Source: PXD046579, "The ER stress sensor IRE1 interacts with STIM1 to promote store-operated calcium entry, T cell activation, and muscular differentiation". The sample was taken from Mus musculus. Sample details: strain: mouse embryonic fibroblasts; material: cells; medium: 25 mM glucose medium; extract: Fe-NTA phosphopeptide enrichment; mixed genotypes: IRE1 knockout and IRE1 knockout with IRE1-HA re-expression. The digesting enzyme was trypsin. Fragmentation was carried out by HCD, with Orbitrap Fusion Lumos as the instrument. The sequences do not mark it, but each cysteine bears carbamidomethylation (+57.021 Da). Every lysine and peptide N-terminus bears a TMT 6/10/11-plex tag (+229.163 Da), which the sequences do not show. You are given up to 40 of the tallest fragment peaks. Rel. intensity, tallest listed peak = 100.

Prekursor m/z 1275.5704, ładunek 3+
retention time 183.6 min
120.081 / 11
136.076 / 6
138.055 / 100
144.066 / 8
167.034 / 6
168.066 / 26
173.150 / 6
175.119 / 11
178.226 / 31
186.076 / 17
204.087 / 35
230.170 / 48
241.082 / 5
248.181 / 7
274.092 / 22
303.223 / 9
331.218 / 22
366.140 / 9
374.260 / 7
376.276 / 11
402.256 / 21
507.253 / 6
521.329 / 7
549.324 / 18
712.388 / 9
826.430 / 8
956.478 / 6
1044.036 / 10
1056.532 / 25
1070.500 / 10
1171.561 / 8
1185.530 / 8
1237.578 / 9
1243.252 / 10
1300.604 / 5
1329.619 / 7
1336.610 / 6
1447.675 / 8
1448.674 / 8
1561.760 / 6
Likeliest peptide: TAFYNEDDS[+79.9663]EEEQRQLLFEDTSLTFGTSSR [0.90]
Modifications: phosphorylation on S9
Precursor error: -1.2 ppm
Matched intensity: 43%
Cleavages seen: 13 of 29
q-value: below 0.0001
From protein: PH-interacting protein (Phip, Q8VDD9)
Residues: 1775-1804
Measured neutral mass: 3823.689 Da
Order taken from the database: E6-D7, S9-L17, T21-F25, G26-S29
Labelled peaks:
120.081 / 11 (F immonium)
136.076 / 6 (Y immonium)
138.055 / 100 (n/a)
144.066 / 8 (n/a)
167.034 / 6 (n/a)
168.066 / 26 (n/a)
173.150 / 6 (n/a)
175.119 / 11 (y1+)
178.226 / 31 (n/a)
186.076 / 17 (n/a)
204.087 / 35 (n/a)
230.170 / 48 (intact tag)
241.082 / 5 (n/a)
248.181 / 7 (n/a)
274.092 / 22 (n/a)
303.223 / 9 (a1+)
331.218 / 22 (b1+)
366.140 / 9 (n/a)
374.260 / 7 (a2+)
376.276 / 11 (n/a)
402.256 / 21 (b2+)
507.253 / 6 (y5+)
521.329 / 7 (a3+)
549.324 / 18 (b3+)
712.388 / 9 (b4+)
826.430 / 8 (b5+)
956.478 / 6 (n/a)
1044.036 / 10 (n/a)
1056.532 / 25 (y10+)
1070.500 / 10 (b7+)
1171.561 / 8 (y11+)
1185.530 / 8 (b8+)
1237.578 / 9 (n/a)
1243.252 / 10 (n/a)
1300.604 / 5 (y12+)
1329.619 / 7 (n/a)
1336.610 / 6 (n/a)
1447.675 / 8 (y13+)
1448.674 / 8 (y13+ M+1)
1561.760 / 6 (n/a)